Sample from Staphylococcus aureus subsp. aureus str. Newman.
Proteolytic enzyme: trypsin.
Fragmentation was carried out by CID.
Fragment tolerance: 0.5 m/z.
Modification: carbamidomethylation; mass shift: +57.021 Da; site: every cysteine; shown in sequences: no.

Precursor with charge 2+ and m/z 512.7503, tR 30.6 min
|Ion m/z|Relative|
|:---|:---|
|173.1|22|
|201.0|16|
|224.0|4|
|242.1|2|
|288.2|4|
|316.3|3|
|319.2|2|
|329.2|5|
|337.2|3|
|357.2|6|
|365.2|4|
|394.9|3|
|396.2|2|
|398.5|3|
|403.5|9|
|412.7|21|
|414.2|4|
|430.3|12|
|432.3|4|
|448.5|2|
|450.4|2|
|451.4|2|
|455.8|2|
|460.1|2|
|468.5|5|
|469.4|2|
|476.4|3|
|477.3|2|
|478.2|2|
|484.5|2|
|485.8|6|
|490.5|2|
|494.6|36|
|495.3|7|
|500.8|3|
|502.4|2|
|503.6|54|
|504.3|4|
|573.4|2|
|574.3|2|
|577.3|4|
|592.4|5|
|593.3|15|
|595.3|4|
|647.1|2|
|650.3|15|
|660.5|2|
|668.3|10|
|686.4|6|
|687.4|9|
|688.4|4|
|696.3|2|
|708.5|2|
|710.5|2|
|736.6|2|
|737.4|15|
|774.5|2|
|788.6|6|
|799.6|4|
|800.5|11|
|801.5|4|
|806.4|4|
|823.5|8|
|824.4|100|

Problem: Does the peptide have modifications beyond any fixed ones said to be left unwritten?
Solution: Yes, the peptide is modified: a heavy SILAC label on R10.

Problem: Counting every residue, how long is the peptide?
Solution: Residue count: 10.

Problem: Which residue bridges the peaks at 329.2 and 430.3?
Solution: Subtraction gives 101.1, which matches the residue mass of threonine (T) (101.0).

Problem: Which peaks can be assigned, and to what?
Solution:
  329.2 y3
  430.3 y4
  593.3 y5
  650.3 y6
  737.4 y7
  824.4 y8
  412.7 y8(2+)
  201.0 b2
  288.2 b3
  432.3 b5
  595.3 b6
  696.3 b7
  806.4 y8-H2O
  357.2 b4-H2O
  414.2 b5-H2O
  577.3 b6-H2O
  173.1 a2
  503.6 precursor-H2O(2+)

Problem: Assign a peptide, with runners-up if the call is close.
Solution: SISSGYTSGR[Label:13C(6)15N(4)]
Estimated probability: 0.99